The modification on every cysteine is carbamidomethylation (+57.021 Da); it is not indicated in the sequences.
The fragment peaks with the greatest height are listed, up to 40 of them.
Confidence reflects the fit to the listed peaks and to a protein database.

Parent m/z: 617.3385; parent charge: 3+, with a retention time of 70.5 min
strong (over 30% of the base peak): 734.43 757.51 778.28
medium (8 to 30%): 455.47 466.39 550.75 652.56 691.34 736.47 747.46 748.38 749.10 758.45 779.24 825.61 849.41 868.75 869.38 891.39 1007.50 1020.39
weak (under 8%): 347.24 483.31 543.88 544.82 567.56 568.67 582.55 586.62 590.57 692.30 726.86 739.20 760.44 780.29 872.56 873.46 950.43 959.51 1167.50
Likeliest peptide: ISK[Label:13C(6)15N(2)]PIK[Label:13C(6)15N(2)]FELSGCTSMK[Label:13C(6)15N(2)], secure, 99%
Formula: C62[13C]18H136N14[15N]6O24S2 | Calculated monoisotopic mass: 1848.9904 Da | Precursor error: +1.8 ppm | Matched intensity: 51% | From protein: CCN family member 2 (CCN2, P29279) | Position in protein: 262-277 | Taxon: Homo sapiens | Neutral mass: 1848.994 Da | Residues the ladder does not order: P4-I5, G11-K16
Assigned peaks: y13++ at 757.51, y7 at 778.28, y14+++ at 550.75, y6 at 691.34, y8 at 891.39, y15++ at 868.75, y14++ at 825.61, y7 isotope at 779.24, y11++ at 652.56, y9 at 1020.39, b8 at 959.51, y6 isotope at 692.30, y10 at 1167.50

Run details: Organism of origin: Homo sapiens. The digestion used trypsin. Which instrument and fragmentation? LTQ Orbitrap Velos and CID. The fragment scans are low resolution (about ±0.5 m/z).